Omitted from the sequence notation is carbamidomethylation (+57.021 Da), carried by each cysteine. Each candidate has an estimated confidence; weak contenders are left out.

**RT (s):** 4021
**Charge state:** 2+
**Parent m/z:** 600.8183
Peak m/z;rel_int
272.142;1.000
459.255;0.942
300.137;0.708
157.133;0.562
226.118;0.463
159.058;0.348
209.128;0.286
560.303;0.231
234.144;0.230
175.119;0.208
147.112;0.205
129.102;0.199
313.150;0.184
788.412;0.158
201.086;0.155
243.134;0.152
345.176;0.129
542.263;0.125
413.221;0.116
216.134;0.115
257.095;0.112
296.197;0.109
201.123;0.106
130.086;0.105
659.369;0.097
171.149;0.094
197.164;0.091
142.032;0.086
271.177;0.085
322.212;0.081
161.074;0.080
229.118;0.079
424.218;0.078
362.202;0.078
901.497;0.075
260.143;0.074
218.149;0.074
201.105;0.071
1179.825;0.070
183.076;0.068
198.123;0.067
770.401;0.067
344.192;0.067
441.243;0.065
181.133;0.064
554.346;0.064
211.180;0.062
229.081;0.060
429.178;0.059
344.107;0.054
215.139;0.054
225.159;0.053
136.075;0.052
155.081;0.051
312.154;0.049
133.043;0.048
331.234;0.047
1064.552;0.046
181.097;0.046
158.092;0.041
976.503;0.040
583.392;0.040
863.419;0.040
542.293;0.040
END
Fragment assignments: 129.102 y1-H2O, 130.086 y1-NH3, 133.043 immonium C(cam), 147.112 y1, 198.123 internal-PQ-CO, 201.123 internal-VT, 215.139 internal-IE-CO, 216.134 y2-H2O, 226.118 internal-PQ, 229.118 internal-EV, 234.144 y2, 243.134 internal-IE, 272.142 a2, 300.137 b2, 313.150 internal-PQS, 344.192 y3-H2O, 345.176 y3-NH3, 362.202 y3, 413.221 b3, 441.243 y4-H2O, 459.255 y4, 542.263 b4, 542.293 y5-H2O, 560.303 y5, 659.369 y6, 770.401 y7-H2O, 788.412 y7, 901.497 y8
First choice: [+26.0157]-LCIEVTPQSK
Estimated confidence: 90%
Modifications: an acetaldehyde adduct on the N-terminus
Calculated mass: 1199.6220 Da
Explained intensity: 62%
Protein's organism: Homo sapiens
Order taken from the database: L1-C2

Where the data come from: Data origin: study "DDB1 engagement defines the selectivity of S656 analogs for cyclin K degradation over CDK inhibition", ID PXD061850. The sample originates from Homo sapiens. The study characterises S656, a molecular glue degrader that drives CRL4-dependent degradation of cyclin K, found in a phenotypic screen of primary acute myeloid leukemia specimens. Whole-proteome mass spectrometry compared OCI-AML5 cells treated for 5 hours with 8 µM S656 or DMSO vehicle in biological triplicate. The peptides come from proteins digested with trypsin. MS2 spectra: HCD, acquired on Q Exactive HF.